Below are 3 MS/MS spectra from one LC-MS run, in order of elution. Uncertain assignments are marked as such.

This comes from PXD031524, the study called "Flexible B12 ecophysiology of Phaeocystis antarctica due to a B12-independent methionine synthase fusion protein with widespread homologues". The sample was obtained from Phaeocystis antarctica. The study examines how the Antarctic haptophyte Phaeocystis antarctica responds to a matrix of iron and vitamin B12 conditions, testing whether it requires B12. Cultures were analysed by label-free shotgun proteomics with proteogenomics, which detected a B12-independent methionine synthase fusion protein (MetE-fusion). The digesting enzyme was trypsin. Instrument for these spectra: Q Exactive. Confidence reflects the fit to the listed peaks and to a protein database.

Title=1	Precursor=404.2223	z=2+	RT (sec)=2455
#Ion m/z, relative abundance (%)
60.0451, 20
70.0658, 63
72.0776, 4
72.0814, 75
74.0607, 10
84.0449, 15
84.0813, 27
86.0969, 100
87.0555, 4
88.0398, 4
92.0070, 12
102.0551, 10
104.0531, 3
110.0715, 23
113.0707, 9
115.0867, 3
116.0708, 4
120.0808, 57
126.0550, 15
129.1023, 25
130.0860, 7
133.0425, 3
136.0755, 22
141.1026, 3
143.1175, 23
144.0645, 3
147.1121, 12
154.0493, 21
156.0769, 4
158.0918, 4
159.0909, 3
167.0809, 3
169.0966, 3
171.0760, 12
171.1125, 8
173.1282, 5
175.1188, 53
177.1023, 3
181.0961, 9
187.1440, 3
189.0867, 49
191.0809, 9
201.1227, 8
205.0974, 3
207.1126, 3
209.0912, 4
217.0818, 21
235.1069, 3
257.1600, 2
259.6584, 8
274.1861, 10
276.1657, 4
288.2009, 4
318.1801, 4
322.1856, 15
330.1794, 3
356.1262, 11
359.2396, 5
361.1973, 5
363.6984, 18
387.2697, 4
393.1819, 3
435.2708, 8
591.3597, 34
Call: SEGFLVR
Confidence in the match: 40%
Interpreted peaks: 175.1188 -> y1+; 274.1861 -> y2+; 387.2697 -> y3+; 591.3597 -> y5+; 217.0818 -> b2+; 158.0918 -> y1-NH3+; 257.1600 -> y2-NH3+; 60.0451 -> a1+; 189.0867 -> a2+; 177.1023 -> GF-CO internal; 205.0974 -> GF internal; 318.1801 -> GFL internal; 72.0814 -> imm(V); 84.0449 -> imm(E-H2O); 86.0969 -> imm(L/I); 102.0551 -> imm(E); 120.0808 -> imm(F)

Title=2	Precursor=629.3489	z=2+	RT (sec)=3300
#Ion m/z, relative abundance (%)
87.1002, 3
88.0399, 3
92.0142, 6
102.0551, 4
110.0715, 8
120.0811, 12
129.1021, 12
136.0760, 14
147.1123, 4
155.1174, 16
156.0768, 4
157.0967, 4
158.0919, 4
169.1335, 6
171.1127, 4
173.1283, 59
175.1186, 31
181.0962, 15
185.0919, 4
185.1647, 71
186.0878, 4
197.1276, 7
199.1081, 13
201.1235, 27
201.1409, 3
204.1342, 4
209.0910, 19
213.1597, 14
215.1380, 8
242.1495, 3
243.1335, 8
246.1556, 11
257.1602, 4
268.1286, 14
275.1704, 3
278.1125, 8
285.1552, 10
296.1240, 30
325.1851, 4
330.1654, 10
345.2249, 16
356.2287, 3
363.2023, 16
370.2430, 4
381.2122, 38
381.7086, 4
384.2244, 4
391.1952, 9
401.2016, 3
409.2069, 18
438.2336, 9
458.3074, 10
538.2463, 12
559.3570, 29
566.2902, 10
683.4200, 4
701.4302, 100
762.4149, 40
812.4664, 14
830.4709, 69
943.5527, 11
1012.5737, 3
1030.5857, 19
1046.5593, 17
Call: no confident match
Some peaks fit a peptide that may have been co-isolated: VIGGGLPVGAYAGK, 2+, precursor 629.86. Ions: 147.1123 -> y1+; 204.1342 -> y2+; 213.1597 -> b2+; 275.1704 -> y3+; 384.2244 -> b5+; 438.2336 -> y4+; 566.2902 -> y6+; 762.4149 -> y8+; 1046.5593 -> y12+

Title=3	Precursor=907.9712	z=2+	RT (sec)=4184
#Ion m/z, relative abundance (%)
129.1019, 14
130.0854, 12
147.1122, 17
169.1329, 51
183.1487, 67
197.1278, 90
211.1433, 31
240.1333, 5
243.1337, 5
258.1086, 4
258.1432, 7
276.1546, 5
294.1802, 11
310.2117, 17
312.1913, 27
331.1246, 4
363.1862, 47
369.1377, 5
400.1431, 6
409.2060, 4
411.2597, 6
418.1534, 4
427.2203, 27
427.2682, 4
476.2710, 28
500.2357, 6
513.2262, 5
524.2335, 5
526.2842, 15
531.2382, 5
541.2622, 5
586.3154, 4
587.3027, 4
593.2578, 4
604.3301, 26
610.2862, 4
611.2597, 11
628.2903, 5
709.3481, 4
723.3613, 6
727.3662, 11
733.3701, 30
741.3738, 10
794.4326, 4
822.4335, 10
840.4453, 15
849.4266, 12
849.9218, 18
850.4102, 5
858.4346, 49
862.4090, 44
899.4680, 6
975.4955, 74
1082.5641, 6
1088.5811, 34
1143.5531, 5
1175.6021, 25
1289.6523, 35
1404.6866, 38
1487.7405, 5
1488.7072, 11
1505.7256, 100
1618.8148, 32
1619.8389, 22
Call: no peptide assigned